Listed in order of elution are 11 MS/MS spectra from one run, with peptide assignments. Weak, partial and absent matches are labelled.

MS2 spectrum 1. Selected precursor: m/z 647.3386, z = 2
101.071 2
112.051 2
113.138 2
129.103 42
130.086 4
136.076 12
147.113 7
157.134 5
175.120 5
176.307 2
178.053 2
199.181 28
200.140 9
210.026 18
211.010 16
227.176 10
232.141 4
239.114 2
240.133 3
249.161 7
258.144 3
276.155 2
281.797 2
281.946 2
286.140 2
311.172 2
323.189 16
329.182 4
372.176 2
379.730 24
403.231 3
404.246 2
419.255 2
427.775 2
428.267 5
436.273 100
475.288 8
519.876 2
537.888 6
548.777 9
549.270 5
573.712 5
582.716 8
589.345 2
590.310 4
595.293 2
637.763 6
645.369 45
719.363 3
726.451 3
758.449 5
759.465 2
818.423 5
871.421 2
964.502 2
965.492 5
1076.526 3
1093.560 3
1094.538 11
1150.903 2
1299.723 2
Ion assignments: 147.113 (y1), 276.155 (y2), 404.246 (y3), 475.288 (y4), 590.310 (y5), 719.363 (y6), 818.423 (y7), 965.492 (y8), 1094.538 (y9), 200.140 (b2), 329.182 (b3), 129.103 (y1-H2O), 130.086 (y1-NH3), 258.144 (y2-H2O), 1076.526 (y9-H2O), 311.172 (b3-H2O)
Putative peptide: AKEFVEN[+0.9840]AKEK
Match confidence: probable, 90%
Formula: C57H92N14O20
Monoisotopic mass: 1292.6612 Da
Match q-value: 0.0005
Protein match: UPF0337 protein SAV0840 (SAV0840, Q99VG5)

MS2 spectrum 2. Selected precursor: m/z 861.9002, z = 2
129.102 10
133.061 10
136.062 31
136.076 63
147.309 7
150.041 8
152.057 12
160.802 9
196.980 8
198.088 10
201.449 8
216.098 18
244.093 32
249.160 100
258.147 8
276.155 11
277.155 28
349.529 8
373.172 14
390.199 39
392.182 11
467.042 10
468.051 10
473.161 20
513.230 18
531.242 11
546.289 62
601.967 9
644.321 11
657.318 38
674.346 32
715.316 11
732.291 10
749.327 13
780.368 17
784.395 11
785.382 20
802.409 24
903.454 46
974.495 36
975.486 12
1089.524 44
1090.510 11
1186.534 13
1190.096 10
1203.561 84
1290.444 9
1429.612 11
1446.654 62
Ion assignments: 276.155 (y2), 390.199 (y3), 546.289 (y5), 674.346 (y6), 802.409 (y7), 903.454 (y8), 974.495 (y9), 1089.524 (y10), 1203.561 (y11), 1446.654 (y13), 780.368 (y14++), 277.155 (b2), 392.182 (b3), 129.102 (y1-H2O), 258.147 (y2-H2O), 373.172 (y3-NH3), 657.318 (y6-NH3), 784.395 (y7-H2O), 785.382 (y7-NH3), 1186.534 (y11-NH3), 715.316 (y13-NH3++), 732.291 (b6-NH3), 249.160 (a2), 216.098 (N[+0.9840]Q-CO internal), 244.093 (N[+0.9840]Q internal), 473.161 (N[+0.9840]QND internal), 136.076 (imm. Y)
Putative peptide: YLN[+0.9840]QNDATQQGVNEK
Match confidence: secure, 98%
Formula: C71H111N21O29
Monoisotopic mass: 1721.7857 Da
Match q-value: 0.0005

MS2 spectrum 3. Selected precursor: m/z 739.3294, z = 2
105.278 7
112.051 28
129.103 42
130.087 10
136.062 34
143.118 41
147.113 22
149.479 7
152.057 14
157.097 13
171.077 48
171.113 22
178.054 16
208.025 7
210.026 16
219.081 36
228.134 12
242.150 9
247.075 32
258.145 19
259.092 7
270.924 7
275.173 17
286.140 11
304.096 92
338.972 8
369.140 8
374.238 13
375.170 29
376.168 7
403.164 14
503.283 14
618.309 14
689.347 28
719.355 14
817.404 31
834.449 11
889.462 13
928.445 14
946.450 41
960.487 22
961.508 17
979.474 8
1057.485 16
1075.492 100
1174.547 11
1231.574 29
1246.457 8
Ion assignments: 147.113 (y1), 275.173 (y2), 374.238 (y3), 503.283 (y4), 618.309 (y5), 689.347 (y6), 817.404 (y7), 946.450 (y8), 1075.492 (y9), 1174.547 (y10), 1231.574 (y11), 247.075 (b2), 304.096 (b3), 403.164 (b4), 129.103 (y1-H2O), 130.087 (y1-NH3), 258.145 (y2-NH3), 928.445 (y8-H2O), 1057.485 (y9-H2O), 219.081 (a2), 375.170 (a4), 157.097 (GV internal), 228.134 (VQ internal), 259.092 (EE internal), 286.140 (GVE internal)
Putative peptide: N[+0.9840]MGVEEQADEVQK
Match confidence: secure, 99%
Formula: C59H96N16O26S
Monoisotopic mass: 1476.6402 Da
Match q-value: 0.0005
Protein match: Inosine-5'-monophosphate dehydrogenase (guaB, P65169)

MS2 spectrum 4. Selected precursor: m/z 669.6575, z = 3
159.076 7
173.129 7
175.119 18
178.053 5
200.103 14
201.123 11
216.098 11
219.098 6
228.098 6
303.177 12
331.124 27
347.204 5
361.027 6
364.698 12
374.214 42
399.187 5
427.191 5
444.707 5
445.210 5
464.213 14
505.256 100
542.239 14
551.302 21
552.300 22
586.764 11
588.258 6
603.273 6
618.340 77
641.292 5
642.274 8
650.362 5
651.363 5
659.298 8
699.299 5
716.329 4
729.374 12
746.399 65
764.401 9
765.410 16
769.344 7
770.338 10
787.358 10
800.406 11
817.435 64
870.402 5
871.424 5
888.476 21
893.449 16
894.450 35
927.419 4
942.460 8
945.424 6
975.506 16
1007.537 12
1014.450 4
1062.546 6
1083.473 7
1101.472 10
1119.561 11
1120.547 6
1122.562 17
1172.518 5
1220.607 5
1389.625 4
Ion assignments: 175.119 (y1), 303.177 (y2), 374.214 (y3), 505.256 (y4), 618.340 (y5), 746.399 (y6), 817.435 (y7), 888.476 (y8), 975.506 (y9), 1062.546 (y10), 1119.561 (y11), 1220.607 (y12), 201.123 (b2), 588.258 (b6), 659.298 (b7), 787.358 (b9), 945.424 (b11), 1389.625 (b16), 729.374 (y6-NH3), 800.406 (y7-NH3), 641.292 (b7-H2O), 642.274 (b7-NH3), 699.299 (b8-NH3), 769.344 (b9-H2O), 770.338 (b9-NH3), 870.402 (b10-H2O), 927.419 (b11-H2O), 1014.450 (b12-H2O), 1101.472 (b13-H2O), 1172.518 (b14-H2O), 173.129 (a2), 159.076 (TG internal), 200.103 (AQ internal), 216.098 (NT internal)
Putative peptide: LSN[+0.9840]GNTAGATGSSAAQIMAQR
Match confidence: favoured, 80%
Close rivals: LSNGN[+0.9840]TAGATGSSAAQIMAQR [outside chance, 15%]
Positional isomers that this scan does not fully resolve.

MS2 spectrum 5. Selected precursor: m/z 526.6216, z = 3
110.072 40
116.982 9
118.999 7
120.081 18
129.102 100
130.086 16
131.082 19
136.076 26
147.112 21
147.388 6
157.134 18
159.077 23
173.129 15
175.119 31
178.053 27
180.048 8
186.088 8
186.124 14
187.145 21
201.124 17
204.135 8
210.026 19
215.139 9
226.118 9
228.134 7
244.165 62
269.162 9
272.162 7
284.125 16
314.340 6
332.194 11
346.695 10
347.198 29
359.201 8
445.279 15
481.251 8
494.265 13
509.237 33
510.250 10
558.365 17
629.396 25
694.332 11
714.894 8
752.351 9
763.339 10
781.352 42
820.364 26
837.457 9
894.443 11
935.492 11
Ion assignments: 147.112 (y1), 332.194 (y3), 445.279 (y4), 558.365 (y5), 629.396 (y6), 186.088 (b2), 763.339 (b6), 820.364 (b7), 510.250 (b9++), 129.102 (y1-H2O), 130.086 (y1-NH3), 201.124 (y2-NH3), 136.076 (imm. Y)
Putative peptide: ANEREYGKAIINAK isolated at M+1
Match confidence: secure, 99%
Formula: C68H113N21O22
Monoisotopic mass: 1575.8369 Da
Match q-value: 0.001
Protein match: GMP synthase [glutamine-hydrolyzing] (guaA, P64296)

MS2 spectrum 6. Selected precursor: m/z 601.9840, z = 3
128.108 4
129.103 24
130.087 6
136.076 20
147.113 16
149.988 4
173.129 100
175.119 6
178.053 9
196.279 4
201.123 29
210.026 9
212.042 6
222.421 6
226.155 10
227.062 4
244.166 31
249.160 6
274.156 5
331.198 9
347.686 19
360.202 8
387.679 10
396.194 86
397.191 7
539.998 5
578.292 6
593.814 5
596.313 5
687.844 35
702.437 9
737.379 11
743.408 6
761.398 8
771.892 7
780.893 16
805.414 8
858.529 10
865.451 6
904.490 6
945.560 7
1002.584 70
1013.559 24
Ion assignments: 147.113 (y1), 244.166 (y2), 331.198 (y3), 1013.559 (y10), 274.156 (b4++), 396.194 (b6++), 687.844 (b12++), 737.379 (b13++), 780.893 (b14++), 129.103 (y1-H2O), 130.087 (y1-NH3), 226.155 (y2-H2O), 387.679 (b6-NH3++), 771.892 (b14-H2O++), 596.313 (parent-NH3+++), 136.076 (imm. Y)
Putative peptide: RYAREN[+0.9840]GVNLAEVSPK
Match confidence: probable, 85%
Close rivals: none of these [outside chance, 15%]
Formula: C77H126N24O26
Monoisotopic mass: 1802.9275 Da
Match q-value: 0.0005
Protein match: Dihydrolipoyllysine-residue succinyltransferase component of 2-oxoglutarate dehydrogenase complex (odhB, Q99U75)

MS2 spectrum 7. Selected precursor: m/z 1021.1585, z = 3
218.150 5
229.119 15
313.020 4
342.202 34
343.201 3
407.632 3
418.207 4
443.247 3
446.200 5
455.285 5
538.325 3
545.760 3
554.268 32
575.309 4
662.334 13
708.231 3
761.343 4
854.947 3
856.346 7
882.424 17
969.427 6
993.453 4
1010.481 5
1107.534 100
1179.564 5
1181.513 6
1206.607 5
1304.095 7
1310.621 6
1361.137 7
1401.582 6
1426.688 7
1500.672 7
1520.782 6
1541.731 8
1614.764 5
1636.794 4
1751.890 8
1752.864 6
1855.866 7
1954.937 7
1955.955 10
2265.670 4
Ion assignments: 218.150 (y2), 575.309 (y5), 662.334 (y6), 882.424 (y8), 1010.481 (y9), 1107.534 (y10), 554.268 (y10++), 1206.607 (y11), 1426.688 (y13), 1541.731 (y14), 1304.095 (y24++), 229.119 (b2), 342.202 (b3), 455.285 (b4), 1310.621 (b12), 1520.782 (b14), 1855.866 (b17), 1954.937 (b18), 993.453 (y9-NH3), 545.760 (y10-NH3++), 1636.794 (y15-H2O), 538.325 (b5-H2O), 443.247 (DIIT internal), 1955.955 (b18 M+1)
Putative peptide: IDIITDQTSAHDPLN[+0.9840]GYVPQGYSVEEAK
Match confidence: probable, 90%
Formula: C134H205N33O49
Monoisotopic mass: 3060.4564 Da
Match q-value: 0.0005
Protein match: Urocanate hydratase (hutU, Q931G1)

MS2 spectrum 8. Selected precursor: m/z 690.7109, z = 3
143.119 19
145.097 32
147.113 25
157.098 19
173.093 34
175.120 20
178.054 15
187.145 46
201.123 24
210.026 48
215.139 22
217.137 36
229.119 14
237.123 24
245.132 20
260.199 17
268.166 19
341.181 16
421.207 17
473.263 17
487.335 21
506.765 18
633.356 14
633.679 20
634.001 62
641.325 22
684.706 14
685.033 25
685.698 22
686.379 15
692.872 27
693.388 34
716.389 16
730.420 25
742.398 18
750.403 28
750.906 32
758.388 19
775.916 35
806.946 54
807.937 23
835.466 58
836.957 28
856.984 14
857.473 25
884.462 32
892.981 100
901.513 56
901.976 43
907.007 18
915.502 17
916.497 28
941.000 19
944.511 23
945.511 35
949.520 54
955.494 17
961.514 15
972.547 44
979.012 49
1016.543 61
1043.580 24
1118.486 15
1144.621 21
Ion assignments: 175.120 (y1), 487.335 (y4), 901.513 (y8), 1016.543 (y9), 1144.621 (y10), 686.379 (y12++), 750.403 (y13++), 806.946 (y14++), 835.466 (y15++), 892.981 (y16++), 949.520 (y17++), 173.093 (b2), 884.462 (y16-NH3++), 941.000 (y17-NH3++), 268.166 (b3-H2O), 145.097 (a2), 684.706 (parent-H2O+++), 685.033 (parent-NH3+++), 750.906 (y13++ M+1)
Putative peptide: ATIDGLQNLKN[+0.9840]AEDVAKLR
Match confidence: secure, 98%
Formula: C88H152N26O31
Monoisotopic mass: 2069.1117 Da
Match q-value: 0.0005
Protein match: Small ribosomal subunit protein uS5 (rpsE, P66578)

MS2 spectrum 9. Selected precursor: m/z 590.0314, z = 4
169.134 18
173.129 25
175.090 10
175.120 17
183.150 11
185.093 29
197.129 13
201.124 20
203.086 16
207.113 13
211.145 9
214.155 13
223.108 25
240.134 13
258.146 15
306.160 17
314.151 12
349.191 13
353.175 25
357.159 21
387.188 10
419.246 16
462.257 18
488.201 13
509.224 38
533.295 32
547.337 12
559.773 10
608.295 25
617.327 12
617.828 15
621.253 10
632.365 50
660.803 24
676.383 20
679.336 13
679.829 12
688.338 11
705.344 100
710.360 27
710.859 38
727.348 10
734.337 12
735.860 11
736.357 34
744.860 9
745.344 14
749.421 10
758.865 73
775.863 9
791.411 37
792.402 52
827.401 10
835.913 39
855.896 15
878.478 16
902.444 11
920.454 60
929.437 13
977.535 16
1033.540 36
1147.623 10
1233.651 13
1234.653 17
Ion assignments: 349.191 (y3), 509.224 (y4), 608.295 (y5), 705.344 (y6), 353.175 (y6++), 688.338 (b11++), 201.124 (y2-NH3), 679.336 (b11-H2O++), 679.829 (b11-NH3++), 736.357 (b12-H2O++), 214.155 (a2), 357.159 (PVC[+57.0215] internal), 488.201 (PVC[+57.0215]M internal)
Putative peptide: QLKQFKEN[+0.9840]GWDNYPVC[+57.0215]MAK
Match confidence: favoured, 75%
Close rivals: none of these [outside chance, 25%]

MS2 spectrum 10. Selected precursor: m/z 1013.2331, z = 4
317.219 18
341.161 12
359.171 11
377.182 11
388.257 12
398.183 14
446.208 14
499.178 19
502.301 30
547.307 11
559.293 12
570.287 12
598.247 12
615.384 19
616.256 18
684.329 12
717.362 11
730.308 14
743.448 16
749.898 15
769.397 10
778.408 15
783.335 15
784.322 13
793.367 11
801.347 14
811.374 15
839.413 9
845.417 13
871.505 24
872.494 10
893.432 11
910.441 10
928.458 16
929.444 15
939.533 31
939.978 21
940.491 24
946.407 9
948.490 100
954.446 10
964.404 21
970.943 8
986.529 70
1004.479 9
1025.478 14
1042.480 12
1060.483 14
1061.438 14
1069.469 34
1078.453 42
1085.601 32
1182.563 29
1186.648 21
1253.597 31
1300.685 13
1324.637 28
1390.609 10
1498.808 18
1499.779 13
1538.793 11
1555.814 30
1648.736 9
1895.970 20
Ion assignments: 317.219 (y3), 388.257 (y4), 502.301 (y5), 615.384 (y6), 743.448 (y7), 871.505 (y8), 986.529 (y9), 1085.601 (y10), 1186.648 (y11), 1300.685 (y12), 1498.808 (y14), 749.898 (y14++), 1555.814 (y15), 778.408 (y15++), 1895.970 (y18), 948.490 (y18++), 616.256 (b6), 730.308 (b7), 801.347 (b8), 964.404 (b9), 1078.453 (b10), 1390.609 (b14), 1538.793 (y15-NH3), 769.397 (y15-H2O++), 939.978 (y18-NH3++), 499.178 (b5-H2O), 598.247 (b6-H2O), 783.335 (b8-H2O), 784.322 (b8-NH3), 946.407 (b9-H2O), 341.161 (PGW internal), 359.171 (FQT-H2O internal), 377.182 (FQT internal), 398.183 (PGWG internal), 446.208 (AYNP internal)
Putative peptide: ESN[+0.9840]GQVNAYNPSGASGLFQTMPGWGPTNTVDQQINAAVK
Match confidence: secure, 98%
Formula: C174H265N49O61S
Monoisotopic mass: 4048.8861 Da

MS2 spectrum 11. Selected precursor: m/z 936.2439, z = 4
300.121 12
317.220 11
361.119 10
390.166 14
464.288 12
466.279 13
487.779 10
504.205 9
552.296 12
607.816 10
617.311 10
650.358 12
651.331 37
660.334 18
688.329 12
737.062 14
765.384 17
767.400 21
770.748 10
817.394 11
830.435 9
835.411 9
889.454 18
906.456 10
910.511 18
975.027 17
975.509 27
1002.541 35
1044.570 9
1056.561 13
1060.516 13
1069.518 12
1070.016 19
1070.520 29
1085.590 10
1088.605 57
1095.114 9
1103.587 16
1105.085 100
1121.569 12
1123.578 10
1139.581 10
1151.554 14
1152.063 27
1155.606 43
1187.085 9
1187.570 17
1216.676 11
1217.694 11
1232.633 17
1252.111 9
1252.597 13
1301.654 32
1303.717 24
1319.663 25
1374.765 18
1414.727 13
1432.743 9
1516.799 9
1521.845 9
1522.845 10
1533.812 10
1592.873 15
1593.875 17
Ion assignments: 317.220 (y3), 464.288 (y4), 650.358 (y6), 765.384 (y7), 1088.605 (y10), 1303.717 (y12), 1374.765 (y13), 1521.845 (y14), 1592.873 (y15), 910.511 (y18++), 975.027 (y19++), 1056.561 (y20++), 1105.085 (y21++), 737.062 (y21+++), 1155.606 (y22++), 770.748 (y22+++), 889.454 (b9), 1002.541 (b10), 1103.587 (b11), 552.296 (b11++), 1232.633 (b12), 1319.663 (b13), 660.334 (b13++), 1432.743 (b14), 1533.812 (b15), 767.400 (b15++), 1085.590 (b11-H2O), 607.816 (b12-H2O++), 1301.654 (b13-H2O), 651.331 (b13-H2O++), 1414.727 (b14-H2O), 390.166 (PYE internal), 1522.845 (y14 M+1), 1593.875 (y15 M+1)
Putative peptide: AGLPLHGQDLTESITPYEGGIAFASKPLIDADFIGK
Match confidence: secure, 99%
Formula: C171H265N41O53
Monoisotopic mass: 3740.9301 Da
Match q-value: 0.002
Protein match: Aminomethyltransferase (gcvT, P64224)

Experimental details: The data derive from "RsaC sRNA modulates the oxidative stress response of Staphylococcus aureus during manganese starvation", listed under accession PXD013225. The sample originates from Staphylococcus aureus. Sample conditions: material: cytoplasmic proteins; method: label-free nanoLC-MS/MS. The proteins were cleaved with trypsin.